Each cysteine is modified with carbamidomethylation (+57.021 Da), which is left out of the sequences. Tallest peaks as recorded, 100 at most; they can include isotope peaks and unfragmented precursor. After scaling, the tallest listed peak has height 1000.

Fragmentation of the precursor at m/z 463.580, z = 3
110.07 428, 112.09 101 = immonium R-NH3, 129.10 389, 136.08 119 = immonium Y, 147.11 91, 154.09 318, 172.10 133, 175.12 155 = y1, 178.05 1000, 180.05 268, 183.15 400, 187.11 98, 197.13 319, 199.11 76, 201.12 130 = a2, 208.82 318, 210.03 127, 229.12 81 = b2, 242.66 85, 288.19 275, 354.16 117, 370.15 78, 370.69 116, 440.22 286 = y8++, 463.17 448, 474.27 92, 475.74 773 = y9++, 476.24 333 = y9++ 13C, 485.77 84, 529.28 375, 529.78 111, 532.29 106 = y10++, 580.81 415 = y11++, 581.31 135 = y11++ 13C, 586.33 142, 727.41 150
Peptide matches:
1. IDPIAAGGAEYRR (confidence 0.90)
Modifications: none; Molecular formula: C60H97N19O19; Matched intensity: 30%; Cleavages seen: 5 of 12; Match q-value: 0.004; Precursor neutral mass: 1387.718 Da; Stretches of unproven order: I1-D2, A6-R12

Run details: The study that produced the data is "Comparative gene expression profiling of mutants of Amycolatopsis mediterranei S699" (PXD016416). Material from Amycolatopsis mediterranei S699 was analysed. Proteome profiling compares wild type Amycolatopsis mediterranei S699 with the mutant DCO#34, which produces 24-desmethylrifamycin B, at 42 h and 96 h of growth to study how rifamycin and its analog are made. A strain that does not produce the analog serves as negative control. Sample details: material: cells. The digesting enzyme was trypsin. Run on Q Exactive.